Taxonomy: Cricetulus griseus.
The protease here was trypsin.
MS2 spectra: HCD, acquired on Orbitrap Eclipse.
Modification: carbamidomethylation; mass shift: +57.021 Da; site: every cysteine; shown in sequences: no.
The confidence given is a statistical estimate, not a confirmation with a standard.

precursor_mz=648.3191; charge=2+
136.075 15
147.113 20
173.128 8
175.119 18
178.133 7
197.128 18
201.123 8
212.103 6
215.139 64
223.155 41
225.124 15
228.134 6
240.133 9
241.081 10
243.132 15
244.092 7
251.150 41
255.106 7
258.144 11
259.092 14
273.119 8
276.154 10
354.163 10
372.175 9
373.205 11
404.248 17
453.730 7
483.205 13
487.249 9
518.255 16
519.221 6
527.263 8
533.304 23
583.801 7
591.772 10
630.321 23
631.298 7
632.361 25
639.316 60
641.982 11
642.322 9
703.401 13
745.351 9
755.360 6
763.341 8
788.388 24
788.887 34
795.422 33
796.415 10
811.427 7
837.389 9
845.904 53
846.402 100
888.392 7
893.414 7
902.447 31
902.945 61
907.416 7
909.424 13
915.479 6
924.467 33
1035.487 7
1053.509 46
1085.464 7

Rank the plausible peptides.
ELEEYVEKEK
Assignment confidence: high

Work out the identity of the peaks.
y1 147.113
y2 276.154
y3 404.248
y4 533.304
y5 632.361
y6 795.422
y7 924.467
y8 1053.509
y8²⁺ 527.263
y9²⁺ 583.801
b2 243.132
b3 372.175
b6 763.341
y2-H2O 258.144
y7-H2O²⁺ 453.730
y8-H2O 1035.487
y8-H2O²⁺ 518.255
b2-H2O 225.124
b3-H2O 354.163
b4-H2O 483.205
b6-H2O 745.351
a2 215.139
precursor-H2O²⁺ 639.316
int EE-H2O 241.081
int EE 259.092
immonium Y 136.075

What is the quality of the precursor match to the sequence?
Error -4.3 ppm vs. calculated m/z 648.3219.

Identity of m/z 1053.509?
m/z 1053.509 corresponds to y8, i.e. the last 8 residues (EEYVEKEK), charge 1+.